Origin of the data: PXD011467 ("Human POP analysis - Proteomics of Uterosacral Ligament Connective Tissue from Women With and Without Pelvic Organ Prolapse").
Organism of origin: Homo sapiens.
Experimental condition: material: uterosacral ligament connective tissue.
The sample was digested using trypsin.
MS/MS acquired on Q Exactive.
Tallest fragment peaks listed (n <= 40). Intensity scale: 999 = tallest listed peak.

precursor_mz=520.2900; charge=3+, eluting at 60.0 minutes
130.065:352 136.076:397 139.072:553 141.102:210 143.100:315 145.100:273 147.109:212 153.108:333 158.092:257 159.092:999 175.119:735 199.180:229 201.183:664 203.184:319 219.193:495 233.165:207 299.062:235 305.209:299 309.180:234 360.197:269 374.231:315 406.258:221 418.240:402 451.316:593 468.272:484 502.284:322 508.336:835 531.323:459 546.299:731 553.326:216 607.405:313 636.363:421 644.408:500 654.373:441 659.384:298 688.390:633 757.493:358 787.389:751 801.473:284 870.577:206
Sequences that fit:
* [iTRAQ8plex]-YFGDIISVGQR, very high
Modified residues: an iTRAQ 8-plex tag on the N-terminus
Calculated mass: 1557.8458 Da
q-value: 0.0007
Protein: Isochorismatase domain-containing protein 1 (ISOC1, Q96CN7)
Measured neutral mass: 1557.848 Da
Marked peaks: 175.119 y1, 360.197 y3, 546.299 y5, 659.384 y6, 468.272 b1, 787.389 b4, 158.092 y1-NH3, 136.076 imm. Y, 305.209 tag ion
Further peaks fit a co-eluting peptide: [iTRAQ8plex]-SQPAILLLTAAR, 3+, precursor 519.99. Ions: 418.240 y4, 531.323 y5, 644.408 y6, 688.390 b4, 757.493 y7, 801.473 b5, 870.577 y8